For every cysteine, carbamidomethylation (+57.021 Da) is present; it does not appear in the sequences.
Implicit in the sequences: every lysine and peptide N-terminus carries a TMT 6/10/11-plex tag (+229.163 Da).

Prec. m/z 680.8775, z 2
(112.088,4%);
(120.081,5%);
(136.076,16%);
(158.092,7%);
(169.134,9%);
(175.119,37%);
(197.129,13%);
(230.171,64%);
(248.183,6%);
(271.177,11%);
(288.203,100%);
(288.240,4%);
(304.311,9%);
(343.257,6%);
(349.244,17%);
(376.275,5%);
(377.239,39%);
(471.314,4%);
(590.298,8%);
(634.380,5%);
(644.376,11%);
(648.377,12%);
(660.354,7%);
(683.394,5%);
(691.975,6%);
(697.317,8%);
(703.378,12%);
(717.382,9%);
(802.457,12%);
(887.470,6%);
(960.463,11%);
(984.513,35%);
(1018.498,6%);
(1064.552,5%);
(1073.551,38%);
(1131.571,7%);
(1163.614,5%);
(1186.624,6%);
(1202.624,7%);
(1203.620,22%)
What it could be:
1. LQMDNELLR, probability 99%
Calculated mass: 1359.7383 Da; Error: +1.6 ppm; Intensity explained: 52%; Backbone bonds with an ion: 6 of 8; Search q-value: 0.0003; Species: Rattus norvegicus; Measured neutral mass: 1359.740 Da
Peak labels:
112.088: R-NH3 immonium
158.092: y1-NH3
175.119: y1
230.171: tag ion
271.177: y2-NH3
288.203: y2
343.257: b1
471.314: b2
644.376: y5
717.382: b4
960.463: b6
1018.498: y8
1073.551: b7

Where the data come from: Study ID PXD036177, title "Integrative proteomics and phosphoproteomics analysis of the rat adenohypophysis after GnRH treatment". Biological source: Rattus norvegicus. Experimental condition: material: adenohypophysis; multiplexed conditions: negative control and GnRH (gonadorelin) treated. Enzymatic digestion was performed using trypsin. Fragmentation was carried out by HCD, with Q Exactive HF as the instrument.